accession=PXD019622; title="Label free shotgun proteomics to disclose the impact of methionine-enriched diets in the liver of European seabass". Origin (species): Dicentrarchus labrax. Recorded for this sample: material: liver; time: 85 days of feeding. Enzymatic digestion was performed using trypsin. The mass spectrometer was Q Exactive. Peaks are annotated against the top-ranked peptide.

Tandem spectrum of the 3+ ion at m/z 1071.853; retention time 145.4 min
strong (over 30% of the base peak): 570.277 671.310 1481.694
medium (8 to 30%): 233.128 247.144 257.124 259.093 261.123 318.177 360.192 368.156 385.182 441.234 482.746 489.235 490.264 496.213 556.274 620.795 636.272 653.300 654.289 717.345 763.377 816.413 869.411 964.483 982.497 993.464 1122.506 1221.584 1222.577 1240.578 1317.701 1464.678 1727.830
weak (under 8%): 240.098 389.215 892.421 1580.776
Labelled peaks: y3 +NGK (318.177), y4 +A (389.215), y5 +T (490.264), y7 +C[+57.0215]L (763.377), y8 +E (892.421), y9 +T (993.464), y10 +E (1122.506), y11 +V (1221.584), y13 +PY (1481.694), y14 +V (1580.776), y15 +F (1727.830), b2 +QQ (257.124), b3 +Q (385.182), b6 +QSA (671.310), b8 +PT (869.411), b9 +L (982.497), b11 +EE (1240.578), y13-NH3 (1464.678), b2-NH3 (240.098), b3-NH3 (368.156), b4-NH3 (496.213), b6-H2O (653.300), b6-NH3 (654.289), b9-H2O (964.483), b11-H2O (1222.577), PY-CO internal (233.128), FV internal (247.144), EE internal (259.093), PY internal (261.123), VPY internal (360.192), PTLE internal (441.234), PYVE internal (489.235), PTLEE internal (570.277), PTLEEF internal (717.345)
Sequence: QQQQSAPTLEEFVFVPYVETEC[+57.0215]LTANGK - 0.99
Matched intensity: 89% | Bond coverage: 17 of 27 | Measured neutral mass: 3212.537 Da